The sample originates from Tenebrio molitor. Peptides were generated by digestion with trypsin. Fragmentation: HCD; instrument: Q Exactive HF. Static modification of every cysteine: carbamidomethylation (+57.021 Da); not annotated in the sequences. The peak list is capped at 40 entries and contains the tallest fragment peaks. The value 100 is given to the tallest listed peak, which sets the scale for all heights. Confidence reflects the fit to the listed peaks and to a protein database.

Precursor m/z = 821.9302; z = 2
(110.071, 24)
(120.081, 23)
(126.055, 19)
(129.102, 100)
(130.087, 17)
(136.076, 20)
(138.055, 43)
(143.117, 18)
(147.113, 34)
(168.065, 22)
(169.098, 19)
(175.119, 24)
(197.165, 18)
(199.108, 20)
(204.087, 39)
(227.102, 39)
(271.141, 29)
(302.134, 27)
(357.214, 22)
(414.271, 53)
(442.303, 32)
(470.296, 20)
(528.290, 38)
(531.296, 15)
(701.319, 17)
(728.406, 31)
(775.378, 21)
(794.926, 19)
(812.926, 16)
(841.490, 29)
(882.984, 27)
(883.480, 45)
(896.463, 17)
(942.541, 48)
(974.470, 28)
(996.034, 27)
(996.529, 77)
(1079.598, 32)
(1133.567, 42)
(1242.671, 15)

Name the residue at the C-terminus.
Residue: arginine (R).

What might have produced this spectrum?
VSDVYHTISIPQQR - confident, 99%

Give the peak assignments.
110.071: Imm-H; 136.076: Imm-Y; 169.098: b(2)-H2O; 175.119: y(1); 302.134: b(3); 528.290: y(4); 531.296: y(9)-H2O++; 701.319: b(6); 728.406: y(6); 812.926: parent-H2O++; 841.490: y(7); 942.541: y(8); 1079.598: y(9); 1242.671: y(10)

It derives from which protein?
Uncharacterized protein (GEV33_000076, A0A8J6I019), residues 639 to 652.

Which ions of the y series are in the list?
y1, y4, y6, y7, y8, y9 and y10.

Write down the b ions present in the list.
b3 and b6.

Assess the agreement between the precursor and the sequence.
Theory gives m/z 821.9310; the error is then -1.0 ppm.